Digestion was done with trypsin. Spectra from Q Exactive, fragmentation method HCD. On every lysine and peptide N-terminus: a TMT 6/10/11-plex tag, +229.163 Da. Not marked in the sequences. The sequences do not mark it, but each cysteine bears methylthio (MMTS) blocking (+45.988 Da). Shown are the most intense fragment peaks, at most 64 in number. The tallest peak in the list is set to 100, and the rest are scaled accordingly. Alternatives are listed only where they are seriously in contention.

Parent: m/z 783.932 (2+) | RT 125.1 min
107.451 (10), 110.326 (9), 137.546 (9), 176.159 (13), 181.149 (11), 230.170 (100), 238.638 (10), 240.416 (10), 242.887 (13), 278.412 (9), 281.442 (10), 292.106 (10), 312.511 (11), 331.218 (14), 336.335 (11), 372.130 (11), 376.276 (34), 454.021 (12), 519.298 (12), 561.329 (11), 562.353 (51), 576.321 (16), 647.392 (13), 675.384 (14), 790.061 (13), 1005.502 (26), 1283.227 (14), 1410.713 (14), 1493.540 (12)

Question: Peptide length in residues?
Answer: It contains 10 residues.

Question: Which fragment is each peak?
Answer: 230.170 -> intact tag | 331.218 -> b1 | 376.276 -> y1 | 519.298 -> b3 | 562.353 -> y2 | 576.321 -> b4 | 647.392 -> a5 | 675.384 -> b5 | 1005.502 -> b8

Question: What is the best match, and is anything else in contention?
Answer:
1. TTSGVTNDWK [very strong, 99%]

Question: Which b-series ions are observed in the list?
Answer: b1, b3, b4, b5 and b8.

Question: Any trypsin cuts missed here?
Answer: Zero.

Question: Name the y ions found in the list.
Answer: y1 and y2.